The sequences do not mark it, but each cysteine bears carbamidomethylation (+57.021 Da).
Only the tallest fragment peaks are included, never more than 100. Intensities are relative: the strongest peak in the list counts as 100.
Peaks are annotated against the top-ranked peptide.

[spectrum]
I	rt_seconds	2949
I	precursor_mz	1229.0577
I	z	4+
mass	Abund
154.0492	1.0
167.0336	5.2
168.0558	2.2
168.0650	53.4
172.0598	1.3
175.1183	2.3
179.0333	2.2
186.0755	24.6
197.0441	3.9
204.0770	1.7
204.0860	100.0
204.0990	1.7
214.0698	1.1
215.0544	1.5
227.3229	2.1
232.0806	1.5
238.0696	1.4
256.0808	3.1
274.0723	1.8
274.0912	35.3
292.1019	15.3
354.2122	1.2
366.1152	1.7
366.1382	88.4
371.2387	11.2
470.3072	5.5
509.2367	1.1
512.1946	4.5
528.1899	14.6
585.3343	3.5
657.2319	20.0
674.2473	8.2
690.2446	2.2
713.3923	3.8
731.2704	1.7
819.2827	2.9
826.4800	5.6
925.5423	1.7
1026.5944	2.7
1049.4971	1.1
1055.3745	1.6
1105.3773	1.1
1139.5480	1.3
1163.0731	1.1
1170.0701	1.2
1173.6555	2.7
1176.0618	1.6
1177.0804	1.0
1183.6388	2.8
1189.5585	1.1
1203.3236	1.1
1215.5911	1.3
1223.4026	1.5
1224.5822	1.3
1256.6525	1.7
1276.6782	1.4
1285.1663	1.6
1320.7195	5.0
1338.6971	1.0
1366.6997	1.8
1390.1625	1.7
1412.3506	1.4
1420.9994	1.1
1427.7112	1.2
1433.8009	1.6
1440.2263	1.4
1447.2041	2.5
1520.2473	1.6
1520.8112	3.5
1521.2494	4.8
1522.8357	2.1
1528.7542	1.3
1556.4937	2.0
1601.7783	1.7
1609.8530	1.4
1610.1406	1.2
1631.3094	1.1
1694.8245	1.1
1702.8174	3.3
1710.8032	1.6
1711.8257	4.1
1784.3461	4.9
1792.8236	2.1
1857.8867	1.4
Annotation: oxonium HexNAc 204.0860; oxonium HexHexNAc 366.1382; oxonium HexNAc-2H2O 168.0650; oxonium HexNAc-H2O 186.0755; oxonium Hex2HexNAc 528.1899; y(3) 371.2387; y(7) 826.4800; y(4) 470.3072; y(11) 1320.7195; oxonium HexHexNAcFuc 512.1946; y(6) 713.3923; y(5) 585.3343; Y1^2 1183.6388; y(9) 1026.5944; y(10) 1173.6555; y(1) 175.1183; y(8) 925.5423; Y1+Fuc^2 1256.6525; Y2^2 1285.1663; y(12) 1433.8009; y(3)-NH3 354.2122
ID: VSNQTLSLFFTVLQDVPVR, glycosylated (about 2750 Da of glycan, composition uncertain)
Confidence: 90%
Observed mass: 4912.202 Da

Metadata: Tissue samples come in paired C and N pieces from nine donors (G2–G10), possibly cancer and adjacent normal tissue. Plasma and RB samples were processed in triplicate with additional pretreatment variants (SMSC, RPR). Conditions of this sample: material: plasma. The enzyme used for digestion was trypsin. Fragmentation technique: HCD.